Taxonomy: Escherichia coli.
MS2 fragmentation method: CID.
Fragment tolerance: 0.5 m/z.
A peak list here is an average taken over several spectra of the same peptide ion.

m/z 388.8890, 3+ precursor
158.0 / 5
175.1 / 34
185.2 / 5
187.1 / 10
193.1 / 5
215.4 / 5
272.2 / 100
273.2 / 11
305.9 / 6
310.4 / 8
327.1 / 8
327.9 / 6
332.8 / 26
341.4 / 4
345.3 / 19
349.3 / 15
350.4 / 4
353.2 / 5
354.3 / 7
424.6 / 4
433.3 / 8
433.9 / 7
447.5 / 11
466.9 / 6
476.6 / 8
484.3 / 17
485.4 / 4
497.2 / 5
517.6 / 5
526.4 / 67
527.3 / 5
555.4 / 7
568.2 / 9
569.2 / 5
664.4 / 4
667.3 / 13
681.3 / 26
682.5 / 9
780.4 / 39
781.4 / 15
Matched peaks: 158.0 (y1-NH3) | 175.1 (y1) | 272.2 (y2) | 341.4 (b6 2+) | 447.5 (b8 2+) | 484.3 (y4) | 485.4 (y4 M+1) | 526.4 (y9 2+) | 555.4 (y5) | 681.3 (b6) | 780.4 (b7) | 781.4 (b7 M+1)
Putative peptide: LPHFDAVIPR
Confidence in the match: 99%
Mods: none
Chemical formula: C55H85N15O13
Matched intensity: 59%
From protein: Ribosomal protein bS6--L-glutamate ligase (rimK, P0C0U4)
Stretches of unproven order: P2-D5